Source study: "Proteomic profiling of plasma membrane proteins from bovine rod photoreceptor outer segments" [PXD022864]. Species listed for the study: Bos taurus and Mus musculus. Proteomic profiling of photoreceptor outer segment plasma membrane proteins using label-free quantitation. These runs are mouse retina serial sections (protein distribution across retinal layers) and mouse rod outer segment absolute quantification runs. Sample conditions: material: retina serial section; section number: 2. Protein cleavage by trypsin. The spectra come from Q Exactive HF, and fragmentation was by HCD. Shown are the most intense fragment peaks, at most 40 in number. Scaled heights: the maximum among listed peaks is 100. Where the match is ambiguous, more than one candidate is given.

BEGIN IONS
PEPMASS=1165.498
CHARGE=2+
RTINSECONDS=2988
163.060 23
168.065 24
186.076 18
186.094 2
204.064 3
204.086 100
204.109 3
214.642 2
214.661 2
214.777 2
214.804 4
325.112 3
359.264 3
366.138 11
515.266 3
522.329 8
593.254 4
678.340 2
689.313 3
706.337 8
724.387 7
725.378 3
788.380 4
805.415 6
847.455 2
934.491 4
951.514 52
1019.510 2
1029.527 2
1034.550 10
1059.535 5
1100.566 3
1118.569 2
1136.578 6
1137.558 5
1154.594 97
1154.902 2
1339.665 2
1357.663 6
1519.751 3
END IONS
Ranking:
- N[Glycan:HexNAc2Hex6]ISDYLVK - probable
Elemental formula: C95H156N12O54
Cleavages seen: 5 of 7
Neutral mass: 2328.981 Da
Assignments:
168.07  HexNAc-2H2O oxonium
186.08  HexNAc-H2O oxonium
204.09  HexNAc oxonium
359.26  y3
366.14  HexHexNAc oxonium
522.33  y4
593.25  b5
678.34  a6
689.31  b6-NH3
706.34  b6
724.39  y6
788.38  b7-NH3
805.42  b7
951.51  Y0
1154.59  Y1
1357.66  Y2